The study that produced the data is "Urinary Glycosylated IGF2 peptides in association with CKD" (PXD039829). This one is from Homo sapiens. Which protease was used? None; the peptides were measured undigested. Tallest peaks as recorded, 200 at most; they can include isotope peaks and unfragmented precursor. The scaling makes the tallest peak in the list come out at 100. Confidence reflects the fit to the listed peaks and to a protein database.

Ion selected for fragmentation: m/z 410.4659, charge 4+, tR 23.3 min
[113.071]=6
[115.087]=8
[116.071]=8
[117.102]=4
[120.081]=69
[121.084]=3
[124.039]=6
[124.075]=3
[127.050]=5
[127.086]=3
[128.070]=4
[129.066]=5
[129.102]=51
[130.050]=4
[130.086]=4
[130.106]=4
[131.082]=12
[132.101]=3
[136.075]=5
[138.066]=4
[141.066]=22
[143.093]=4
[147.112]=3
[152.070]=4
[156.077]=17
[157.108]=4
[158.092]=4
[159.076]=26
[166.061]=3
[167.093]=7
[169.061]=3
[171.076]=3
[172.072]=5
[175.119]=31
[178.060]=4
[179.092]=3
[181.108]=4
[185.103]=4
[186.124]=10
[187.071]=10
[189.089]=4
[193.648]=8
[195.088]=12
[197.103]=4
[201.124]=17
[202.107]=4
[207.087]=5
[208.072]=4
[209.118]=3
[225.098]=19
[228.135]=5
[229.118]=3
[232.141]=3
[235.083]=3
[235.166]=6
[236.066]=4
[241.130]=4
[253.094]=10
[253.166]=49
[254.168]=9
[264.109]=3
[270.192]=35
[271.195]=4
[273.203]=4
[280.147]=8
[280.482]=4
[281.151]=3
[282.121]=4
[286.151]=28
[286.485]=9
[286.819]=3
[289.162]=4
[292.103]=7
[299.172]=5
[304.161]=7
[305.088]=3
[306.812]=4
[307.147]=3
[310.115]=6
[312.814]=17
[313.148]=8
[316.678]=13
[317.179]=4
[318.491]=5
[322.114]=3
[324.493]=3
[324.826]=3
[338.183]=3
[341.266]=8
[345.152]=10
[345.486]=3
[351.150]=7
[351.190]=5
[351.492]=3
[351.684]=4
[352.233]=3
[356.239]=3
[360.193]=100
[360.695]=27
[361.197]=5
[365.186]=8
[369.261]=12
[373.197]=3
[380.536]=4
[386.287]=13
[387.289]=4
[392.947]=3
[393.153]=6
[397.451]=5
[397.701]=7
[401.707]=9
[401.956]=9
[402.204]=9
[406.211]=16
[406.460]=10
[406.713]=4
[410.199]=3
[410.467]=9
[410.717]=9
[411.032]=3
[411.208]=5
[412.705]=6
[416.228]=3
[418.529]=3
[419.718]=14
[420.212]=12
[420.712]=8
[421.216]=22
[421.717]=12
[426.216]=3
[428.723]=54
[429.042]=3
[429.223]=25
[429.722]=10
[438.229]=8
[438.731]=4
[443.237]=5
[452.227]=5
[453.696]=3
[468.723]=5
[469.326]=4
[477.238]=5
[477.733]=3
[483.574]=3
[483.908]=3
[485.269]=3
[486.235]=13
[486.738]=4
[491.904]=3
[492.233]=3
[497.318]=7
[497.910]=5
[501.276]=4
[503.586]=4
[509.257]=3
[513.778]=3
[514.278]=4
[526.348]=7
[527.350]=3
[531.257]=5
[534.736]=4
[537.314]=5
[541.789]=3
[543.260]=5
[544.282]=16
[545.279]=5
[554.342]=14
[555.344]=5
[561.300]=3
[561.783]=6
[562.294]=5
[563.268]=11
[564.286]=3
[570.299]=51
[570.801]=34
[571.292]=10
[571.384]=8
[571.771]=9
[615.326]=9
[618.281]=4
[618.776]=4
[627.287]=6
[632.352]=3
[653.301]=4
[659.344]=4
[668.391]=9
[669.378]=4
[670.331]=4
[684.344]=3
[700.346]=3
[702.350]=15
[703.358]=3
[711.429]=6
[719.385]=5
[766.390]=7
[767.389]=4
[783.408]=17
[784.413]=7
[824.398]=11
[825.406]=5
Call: LRVQGNDHSATRER (confidence 99%)
Modified residues: none; Calculated mass: 1637.8346 Da; Matched intensity: 49%; Organism: Homo sapiens
Fragment annotation: 127.09 [b2-NH3++], 131.08 [internal SA-CO], 141.07 [internal SA-H2O], 157.11 [y1-H2O], 158.09 [y1-NH3], 159.08 [internal SA], 172.07 [internal GN], 175.12 [y1], 197.10 [internal HS-CO], 207.09 [internal HS-H2O], 225.10 [internal HS], 228.14 [internal VQ], 253.09 [internal DH], 253.17 [b2-NH3], 254.17 [b2-NH3 M+1], 270.19 [b2], 271.20 [b2 M+1], 286.15 [y7+++], 286.49 [y7+++ M+1], 286.82 [y7+++ M+2], 304.16 [y2], 316.68 [y5++], 317.18 [y5++ M+1], 324.49 [y8+++], 324.83 [y8+++ M+1], 341.27 [a3], 351.19 [y6-H2O++], 351.68 [y6-NH3++], 352.23 [b3-NH3], 360.19 [y6++], 360.70 [y6++ M+1], 361.20 [y6++ M+2], 369.26 [b3], 406.21 [precursor-NH3++++], 406.46 [precursor-NH3++++ M+1], 406.71 [precursor-NH3++++ M+2], 410.47 [precursor++++], 410.72 [precursor++++ M+1], 416.23 [internal SATR], 419.72 [y7-H2O++], 420.21 [y7-NH3++], 420.71 [y7-NH3++ M+1], 428.72 [y7++], 429.22 [y7++ M+1], 429.72 [y7++ M+2], 443.24 [y3-NH3], 452.23 [b8-NH3++], 469.33 [a4], 486.24 [y8++], 486.74 [y8++ M+1], 497.32 [b4], 509.26 [y13+++], 526.35 [a5], 527.35 [a5 M+1], 531.26 [b10-NH3++], 537.31 [b5-NH3], 543.26 [y9++], 544.28 [y4-NH3], 554.34 [b5], 555.34 [b5 M+1], 571.77 [y10++], 615.33 [y5-NH3], 627.29 [y11-NH3++], 632.35 [y5], 659.34 [b12-H2O++], 702.35 [y6-NH3], 703.36 [y6-NH3 M+1], 719.39 [y6], 766.39 [b7-NH3], 767.39 [b7-NH3 M+1], 783.41 [b7], 784.41 [b7 M+1]